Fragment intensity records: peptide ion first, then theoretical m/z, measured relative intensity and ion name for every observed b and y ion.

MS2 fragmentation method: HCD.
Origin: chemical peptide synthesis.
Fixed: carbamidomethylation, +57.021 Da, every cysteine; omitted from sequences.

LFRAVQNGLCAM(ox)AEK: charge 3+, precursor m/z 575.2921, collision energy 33
147.113 21 y1
261.160 6 b2
276.155 7 y2
283.136 1 y5++
294.187 4 b5++
347.193 14 y3
358.216 5 b6++
363.151 15 y6++
415.238 5 b7++
417.261 9 b3
419.694 4 y7++
443.748 17 b8++
488.298 9 b4
494.228 16 y4
565.265 38 y5
587.366 36 b5
654.308 2 y12++
715.425 28 b6
724.860 1 b13++
725.296 100 y6
789.382 1 b14++
805.893 5 y14++
829.468 10 b7
838.380 12 y7
886.489 57 b8
895.401 11 y8
999.573 8 b9
1009.444 7 y9

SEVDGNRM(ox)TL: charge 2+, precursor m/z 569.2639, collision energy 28
132.102 3 y1
217.082 100 b2
233.150 7 y2
316.150 12 b3
380.185 1 y3
411.692 2 y7++
431.177 4 b4
453.193 2 b8++
461.227 19 y8++
503.717 3 b9++
536.286 4 y4
650.329 5 y5
707.350 34 y6
822.377 78 y7
905.378 6 b8
921.446 55 y8
1006.426 3 b9

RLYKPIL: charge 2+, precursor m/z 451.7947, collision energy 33
132.102 3 y1
245.186 3 y2
270.192 2 b2
281.179 2 b4++
329.705 69 b5++
342.239 9 y3
386.247 27 b6++
433.256 15 b3
561.351 100 b4
658.404 1 b5
771.488 3 b6

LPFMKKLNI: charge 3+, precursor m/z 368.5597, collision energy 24
132.102 2 y1
447.267 8 y7++
486.789 3 b8++
495.794 100 y8++
615.419 3 y5
745.443 1 b6
746.459 8 y6
893.528 4 y7